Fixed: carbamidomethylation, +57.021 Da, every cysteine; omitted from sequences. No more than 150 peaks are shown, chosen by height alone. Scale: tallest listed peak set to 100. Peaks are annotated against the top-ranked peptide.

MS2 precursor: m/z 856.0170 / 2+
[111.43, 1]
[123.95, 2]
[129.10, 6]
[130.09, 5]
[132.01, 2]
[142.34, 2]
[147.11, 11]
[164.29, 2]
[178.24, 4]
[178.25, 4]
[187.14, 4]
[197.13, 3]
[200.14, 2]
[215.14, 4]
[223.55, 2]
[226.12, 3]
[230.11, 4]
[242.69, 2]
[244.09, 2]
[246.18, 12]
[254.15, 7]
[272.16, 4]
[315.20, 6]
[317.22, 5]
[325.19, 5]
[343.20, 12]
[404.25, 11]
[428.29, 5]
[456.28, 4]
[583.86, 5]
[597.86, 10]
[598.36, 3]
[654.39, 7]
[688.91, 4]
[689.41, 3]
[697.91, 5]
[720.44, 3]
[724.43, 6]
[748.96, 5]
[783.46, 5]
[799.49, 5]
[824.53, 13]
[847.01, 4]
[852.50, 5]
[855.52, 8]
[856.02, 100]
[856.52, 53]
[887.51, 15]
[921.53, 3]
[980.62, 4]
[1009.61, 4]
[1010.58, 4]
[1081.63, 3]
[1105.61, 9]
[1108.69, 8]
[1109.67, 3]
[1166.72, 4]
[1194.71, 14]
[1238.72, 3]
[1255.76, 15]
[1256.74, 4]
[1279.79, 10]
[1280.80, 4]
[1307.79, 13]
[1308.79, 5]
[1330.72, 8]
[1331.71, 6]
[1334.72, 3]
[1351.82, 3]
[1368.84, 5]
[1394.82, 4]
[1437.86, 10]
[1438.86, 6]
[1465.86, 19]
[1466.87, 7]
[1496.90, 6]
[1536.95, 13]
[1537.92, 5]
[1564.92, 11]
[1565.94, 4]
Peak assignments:
129.10 → y1-H2O+
130.09 → y1-NH3+
147.11 → y1+
187.14 → a2+
197.13 → b2-H2O+
215.14 → b2+
230.11 → int(TGA)
246.18 → y2+
254.15 → b3-H2O+
272.16 → b3+
315.20 → a4+
317.22 → y3+
325.19 → b4-H2O+
343.20 → b4+
404.25 → y4+
456.28 → b5+
597.86 → b11++
598.36 → b11++ iso1
654.39 → b12++
688.91 → b13-H2O++
697.91 → b13++
720.44 → y13++
724.43 → b14-H2O++
748.96 → y14++
824.53 → y8+
847.01 → prec-H2O++
856.02 → prec++
856.52 → prec++ iso1
887.51 → b8+
980.62 → y9+
1108.69 → y10+
1194.71 → b11+
1238.72 → y11-NH3+
1255.76 → y11+
1279.79 → a12+
1280.80 → a12+ iso1
1307.79 → b12+
1308.79 → b12+ iso1
1351.82 → y12-NH3+
1368.84 → y12+
1394.82 → b13+
1437.86 → a14+
1438.86 → a14+ iso1
1465.86 → b14+
1466.87 → b14+ iso1
1496.90 → y14+
1564.92 → b15+
ID: LTGALFQRPPLISAVK
Probability: 0.99
PTMs: none
Theoretical neutral mass: 1710.0192 Da
Precursor mass error: +0.1 ppm
Share of listed intensity explained: 78%
Bond coverage: 12 of 15
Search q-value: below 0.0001
Neutral mass: 1710.019 Da
Stretches of unproven order: L1-T2, P9-L11

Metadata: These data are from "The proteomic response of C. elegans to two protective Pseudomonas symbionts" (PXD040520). Species sampled: Caenorhabditis elegans. Enzyme: trypsin. Instrument = Orbitrap Fusion Lumos; fragmentation = HCD.